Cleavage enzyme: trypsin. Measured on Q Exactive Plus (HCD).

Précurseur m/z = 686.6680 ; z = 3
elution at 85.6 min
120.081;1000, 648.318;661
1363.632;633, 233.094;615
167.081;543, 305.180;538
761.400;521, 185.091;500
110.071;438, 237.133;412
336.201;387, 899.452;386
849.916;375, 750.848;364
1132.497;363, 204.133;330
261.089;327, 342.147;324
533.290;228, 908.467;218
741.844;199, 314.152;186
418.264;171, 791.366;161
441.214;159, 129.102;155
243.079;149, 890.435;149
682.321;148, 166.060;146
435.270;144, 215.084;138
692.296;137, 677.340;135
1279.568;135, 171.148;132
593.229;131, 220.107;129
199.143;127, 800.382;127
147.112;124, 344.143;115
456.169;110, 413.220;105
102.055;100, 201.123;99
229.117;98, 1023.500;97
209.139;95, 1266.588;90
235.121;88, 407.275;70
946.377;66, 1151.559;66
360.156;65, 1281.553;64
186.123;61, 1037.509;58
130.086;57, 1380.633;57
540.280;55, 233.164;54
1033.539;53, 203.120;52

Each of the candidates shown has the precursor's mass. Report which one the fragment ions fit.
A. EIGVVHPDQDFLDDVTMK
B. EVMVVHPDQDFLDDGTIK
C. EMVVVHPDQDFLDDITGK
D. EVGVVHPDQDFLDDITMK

EMVVVHPDQDFLDDITGK, option C. Matched fragment ions of the b and y series: 1 for A, 16 for B, 19 for C and 2 for D.

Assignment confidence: very high
Labelled peaks:
| m/z | ion |
|---|---|
| 102.055 | a1 |
| 110.071 | H immonium |
| 120.081 | F immonium |
| 129.102 | y1-18 |
| 130.086 | y1-17 |
| 147.112 | y1 |
| 171.148 | internal VV-28 |
| 186.123 | y2-18 |
| 199.143 | internal VV |
| 201.123 | y4-17(2+) |
| 204.133 | y2 |
| 209.139 | internal VH-28 |
| 229.117 | internal LD |
| 233.094 | a2 |
| 237.133 | internal VH |
| 243.079 | b2-18 |
| 261.089 | b2 |
| 305.180 | y3 |
| 336.201 | internal VVH |
| 342.147 | b3-18 |
| 344.143 | internal LDD |
| 360.156 | b3 |
| 418.264 | y4 |
| 435.270 | internal VVVH |
| 441.214 | b4-18 |
| 456.169 | internal PDQD |
| 533.290 | y5 |
| 540.280 | b5-18 |
| 648.318 | y6 |
| 677.340 | b6-18 |
| 682.321 | y12(2+) |
| 741.844 | y13-18(2+) |
| 750.848 | y13(2+) |
| 761.400 | y7 |
| 800.382 | y14(2+) |
| 849.916 | y15(2+) |
| 899.452 | y16(2+) |
| 908.467 | y8 |
| 1023.500 | y9 |
| 1132.497 | b10-18 |
| 1151.559 | y10 |
| 1266.588 | y11 |
| 1279.568 | b11-18 |
| 1363.632 | y12 |